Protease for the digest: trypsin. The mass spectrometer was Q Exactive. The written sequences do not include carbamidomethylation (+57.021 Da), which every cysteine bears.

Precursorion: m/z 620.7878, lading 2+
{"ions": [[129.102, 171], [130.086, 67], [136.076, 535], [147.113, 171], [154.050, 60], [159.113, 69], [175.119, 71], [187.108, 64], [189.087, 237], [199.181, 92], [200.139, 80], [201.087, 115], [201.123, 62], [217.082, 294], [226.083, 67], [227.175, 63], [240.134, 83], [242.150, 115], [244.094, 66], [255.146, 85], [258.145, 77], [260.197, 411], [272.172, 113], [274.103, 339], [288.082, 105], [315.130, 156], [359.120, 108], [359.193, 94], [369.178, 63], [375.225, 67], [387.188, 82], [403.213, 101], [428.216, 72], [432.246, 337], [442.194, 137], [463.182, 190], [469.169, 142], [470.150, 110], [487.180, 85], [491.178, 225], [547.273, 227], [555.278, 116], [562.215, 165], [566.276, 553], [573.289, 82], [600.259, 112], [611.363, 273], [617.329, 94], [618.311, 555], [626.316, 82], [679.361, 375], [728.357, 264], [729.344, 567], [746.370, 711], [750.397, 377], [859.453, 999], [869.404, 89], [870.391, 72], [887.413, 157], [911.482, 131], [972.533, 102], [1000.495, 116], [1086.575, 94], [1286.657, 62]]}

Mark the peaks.
175.119 y1 +R, 272.172 y2 +P, 403.213 y3 +M, 566.276 y4 +Y, 679.361 y5 +I, 750.397 y6 +A, 491.178 b4, 562.215 b5 +A, 255.146 y2-17, 463.182 a4, 136.076 Y immonium

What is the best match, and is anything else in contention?
(-17.03)-QTDYAIYMPR (very high, 99%)

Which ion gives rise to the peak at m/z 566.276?
For m/z 566.276, the assignment is y4: the last 4 residues (YMPR), charge 1+.